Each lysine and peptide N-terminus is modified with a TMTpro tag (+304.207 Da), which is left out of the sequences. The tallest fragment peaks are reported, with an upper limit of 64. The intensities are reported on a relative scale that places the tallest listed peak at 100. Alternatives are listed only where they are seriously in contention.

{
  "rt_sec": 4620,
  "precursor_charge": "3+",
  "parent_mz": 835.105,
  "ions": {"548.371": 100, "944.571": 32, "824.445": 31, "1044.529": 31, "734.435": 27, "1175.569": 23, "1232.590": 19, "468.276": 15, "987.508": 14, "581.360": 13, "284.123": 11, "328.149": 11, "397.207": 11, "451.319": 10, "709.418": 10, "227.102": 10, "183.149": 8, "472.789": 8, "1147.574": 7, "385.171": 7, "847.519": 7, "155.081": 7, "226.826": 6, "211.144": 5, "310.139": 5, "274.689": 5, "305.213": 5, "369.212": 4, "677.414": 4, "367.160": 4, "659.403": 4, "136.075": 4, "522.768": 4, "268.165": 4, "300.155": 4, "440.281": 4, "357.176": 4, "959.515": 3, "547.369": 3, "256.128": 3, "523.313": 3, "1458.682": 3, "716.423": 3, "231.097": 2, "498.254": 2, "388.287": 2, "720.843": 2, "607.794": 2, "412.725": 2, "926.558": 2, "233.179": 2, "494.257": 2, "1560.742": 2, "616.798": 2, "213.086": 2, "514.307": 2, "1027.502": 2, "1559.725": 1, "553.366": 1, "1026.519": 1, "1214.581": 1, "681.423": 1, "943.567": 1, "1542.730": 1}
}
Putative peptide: YLQDYGMGPETPLGEPK
Assignment confidence: confident, 99%
Other contenders: n/a
Formula: C101[13C]14H177N21[15N]4O34S
Monoisotopic mass: 2502.2962 Da
Bond coverage: 15 of 16
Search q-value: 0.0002
Marked peaks: 451.319 -> y1, 548.371 -> y2, 274.689 -> y2(2+), 677.414 -> y3, 734.435 -> y4, 847.519 -> y5, 944.571 -> y6, 472.789 -> y6(2+), 523.313 -> y7(2+), 468.276 -> b1, 581.360 -> b2, 709.418 -> b3, 824.445 -> b4, 987.508 -> b5, 1044.529 -> b6, 1175.569 -> b7, 1232.590 -> b8, 1458.682 -> b10, 1559.725 -> b11, 659.403 -> y3-H2O, 716.423 -> y4-H2O, 926.558 -> y6-H2O, 514.307 -> y7-H2O(2+), 1026.519 -> b6-H2O, 1027.502 -> b6-NH3, 1214.581 -> b8-H2O, 440.281 -> a1, 553.366 -> a2, 681.423 -> a3, 959.515 -> a5, 1147.574 -> a7, 155.081 -> int(GP), 183.149 -> int(PL-CO), 211.144 -> int(PL), 213.086 -> int(ET-H2O), 227.102 -> int(PE), 231.097 -> int(ET), 268.165 -> int(PLG), 284.123 -> int(GPE), 300.155 -> int(LGE), 310.139 -> int(PET-H2O), 328.149 -> int(PET), 357.176 -> int(LQD), 369.212 -> int(TPLG), 385.171 -> int(GPET), 397.207 -> int(PLGE), 494.257 -> int(PLGEP), 136.075 -> Y immonium, 305.213 -> whole tag

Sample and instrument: The proteins had been digested by trypsin. Measurements were performed with Orbitrap Fusion Lumos as the instrument.